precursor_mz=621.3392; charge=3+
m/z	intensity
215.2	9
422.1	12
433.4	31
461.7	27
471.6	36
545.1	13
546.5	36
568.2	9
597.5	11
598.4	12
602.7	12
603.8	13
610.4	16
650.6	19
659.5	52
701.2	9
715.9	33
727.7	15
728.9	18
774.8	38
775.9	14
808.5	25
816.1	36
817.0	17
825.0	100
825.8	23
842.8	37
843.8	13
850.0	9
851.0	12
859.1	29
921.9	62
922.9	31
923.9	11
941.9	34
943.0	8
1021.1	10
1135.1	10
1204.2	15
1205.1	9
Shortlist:
* TISANQLNVFDLLNATK (99%)
PTMs: none; Error: +0.7 ppm; Bond coverage: 7 of 16; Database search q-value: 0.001; Neutral mass: 1860.996 Da
Fragment ions:
422.1 b8^2
433.4 y4
461.7 y8^2
471.6 b9^2
545.1 b10^2
546.5 y5
568.2 y10^2
597.5 b6-18
598.4 b6-17
602.7 b11^2
728.9 b7
774.8 y7
775.9 y7 isotope
842.8 b8
843.8 b8 isotope
921.9 y8
922.9 y8 isotope
941.9 b9
943.0 b9 isotope

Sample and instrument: The study covers Mycoplasmoides genitalium G37 and Mycoplasma mycoides subsp. capri str. GM12. Conditions of this sample: strain: JCVI-Syn3A; material: membrane-enriched cell fraction; genotype: synthetic minimal genome; medium: SP4 medium with 3 mg/mL maltose; time: stationary phase; extract: trypsin/Lys-C digest, C18 cleanup. Digest: trypsin. Data were collected on LTQ Orbitrap Velos Pro. MS2 resolution: low (0.5 m/z tolerance).